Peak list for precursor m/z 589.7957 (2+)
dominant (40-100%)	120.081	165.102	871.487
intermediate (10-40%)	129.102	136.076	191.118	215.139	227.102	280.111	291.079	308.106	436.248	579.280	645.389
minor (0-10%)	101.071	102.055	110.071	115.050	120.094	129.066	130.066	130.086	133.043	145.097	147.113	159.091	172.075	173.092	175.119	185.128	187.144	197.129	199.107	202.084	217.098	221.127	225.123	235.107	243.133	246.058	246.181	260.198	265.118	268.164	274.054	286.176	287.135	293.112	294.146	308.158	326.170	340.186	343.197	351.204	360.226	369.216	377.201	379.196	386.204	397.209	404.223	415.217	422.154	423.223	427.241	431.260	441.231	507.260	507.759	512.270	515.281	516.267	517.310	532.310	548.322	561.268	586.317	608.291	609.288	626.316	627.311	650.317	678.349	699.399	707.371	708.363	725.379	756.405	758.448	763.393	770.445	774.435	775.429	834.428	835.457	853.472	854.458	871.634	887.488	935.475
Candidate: FC[Carbamidomethyl]PELTANVK (near certain, 99%)
PTMs: carbamidomethylation on C2
Error: -2.8 ppm
Matched intensity: 57%
Taxon: Mus musculus
Neutral mass: 1177.577 Da
Stretches of unproven order: none
Peaks accounted for: 147.113 is y1 | 246.181 is y2 | 360.226 is y3 | 431.260 is y4 | 532.310 is y5 | 645.389 is y6 | 774.435 is y7 | 871.487 is y8 | 436.248 is y8^2 | 516.267 is y9^2 | 308.106 is b2 | 129.102 is y1-H2O | 130.086 is y1-NH3 | 343.197 is y3-NH3 | 515.281 is y5-NH3 | 853.472 is y8-H2O | 854.458 is y8-NH3 | 427.241 is y8-H2O^2 | 507.260 is y9-H2O^2 | 280.111 is a2 | 145.097 is int. TA-CO | 173.092 is int. TA | 187.144 is int. LT-CO | 197.129 is int. LT-H2O | 199.107 is int. PE-CO | 215.139 is int. LT | 225.123 is int. EL-H2O | 227.102 is int. PE | 243.133 is int. EL | 268.164 is int. LTA-H2O | 286.176 is int. LTA | 287.135 is int. TAN | 340.186 is int. PEL | 386.204 is int. TANV | 415.217 is int. ELTA | 441.231 is int. PELT | 512.270 is int. PELTA | 626.316 is int. PELTAN | 102.055 is immonium E | 120.081 is immonium F | 133.043 is immonium C(cam) | 507.759 is y9-H2O^2+i

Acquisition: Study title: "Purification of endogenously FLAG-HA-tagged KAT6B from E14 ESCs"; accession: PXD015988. This sample is of Mus musculus origin. Enzymatic digestion was performed using trypsin. The mass spectrometer used was Orbitrap Fusion Lumos, with HCD as the fragmentation method.